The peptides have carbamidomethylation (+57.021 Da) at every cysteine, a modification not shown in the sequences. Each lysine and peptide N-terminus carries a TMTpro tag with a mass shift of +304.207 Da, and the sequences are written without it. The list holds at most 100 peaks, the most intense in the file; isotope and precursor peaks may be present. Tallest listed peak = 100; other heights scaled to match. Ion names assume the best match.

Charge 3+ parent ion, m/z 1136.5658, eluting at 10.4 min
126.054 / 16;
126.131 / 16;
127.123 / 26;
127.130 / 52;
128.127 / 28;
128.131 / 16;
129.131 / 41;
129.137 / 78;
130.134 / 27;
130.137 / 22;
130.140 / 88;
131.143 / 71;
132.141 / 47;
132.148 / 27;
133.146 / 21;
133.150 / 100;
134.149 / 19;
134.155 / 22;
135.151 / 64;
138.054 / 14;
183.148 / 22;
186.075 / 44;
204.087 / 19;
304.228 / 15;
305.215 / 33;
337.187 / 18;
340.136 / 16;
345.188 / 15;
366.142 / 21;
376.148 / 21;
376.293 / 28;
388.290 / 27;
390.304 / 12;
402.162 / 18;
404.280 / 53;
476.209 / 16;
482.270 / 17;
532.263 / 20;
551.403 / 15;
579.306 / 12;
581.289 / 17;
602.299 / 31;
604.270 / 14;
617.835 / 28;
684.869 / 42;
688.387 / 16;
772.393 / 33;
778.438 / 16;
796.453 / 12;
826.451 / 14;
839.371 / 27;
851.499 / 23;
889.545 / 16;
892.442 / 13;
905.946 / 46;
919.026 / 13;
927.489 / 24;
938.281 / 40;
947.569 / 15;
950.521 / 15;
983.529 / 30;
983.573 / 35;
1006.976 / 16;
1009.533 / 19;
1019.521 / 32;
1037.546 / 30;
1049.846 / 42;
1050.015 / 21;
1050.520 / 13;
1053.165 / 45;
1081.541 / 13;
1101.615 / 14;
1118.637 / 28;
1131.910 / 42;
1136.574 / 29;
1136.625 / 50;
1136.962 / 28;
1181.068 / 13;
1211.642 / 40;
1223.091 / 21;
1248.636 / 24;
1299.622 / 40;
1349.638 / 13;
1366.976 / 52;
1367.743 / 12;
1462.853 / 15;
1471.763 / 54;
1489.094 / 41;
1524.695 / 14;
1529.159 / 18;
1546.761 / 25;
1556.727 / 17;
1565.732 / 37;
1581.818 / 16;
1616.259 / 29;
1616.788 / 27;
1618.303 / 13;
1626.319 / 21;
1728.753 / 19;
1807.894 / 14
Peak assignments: 126.131 is tag reporter | 127.123 is tag reporter | 127.130 is tag reporter | 128.127 is tag reporter | 128.131 is tag reporter | 129.131 is tag reporter | 129.137 is tag reporter | 130.134 is tag reporter | 130.137 is tag reporter | 130.140 is tag reporter | 131.143 is tag reporter | 132.141 is tag reporter | 132.148 is tag reporter | 133.146 is tag reporter | 133.150 is tag reporter | 134.149 is tag reporter | 134.155 is tag reporter | 135.151 is tag reporter | 305.215 is tag ion | 376.293 is a1 | 404.280 is b1 | 778.438 is b4 | 1136.574 is precursor^3 | 1223.091 is y18^2 | 1299.622 is b20^2 | 1581.818 is y11
Top candidate: VWTSGQVEEYDLDADDINSRVEMK
P(correct): 0.45

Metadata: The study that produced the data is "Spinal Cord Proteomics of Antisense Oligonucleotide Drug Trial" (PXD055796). The sample under study is from Homo sapiens. Protease used: trypsin. The mass spectrometer used was Orbitrap Astral, with HCD as the fragmentation method.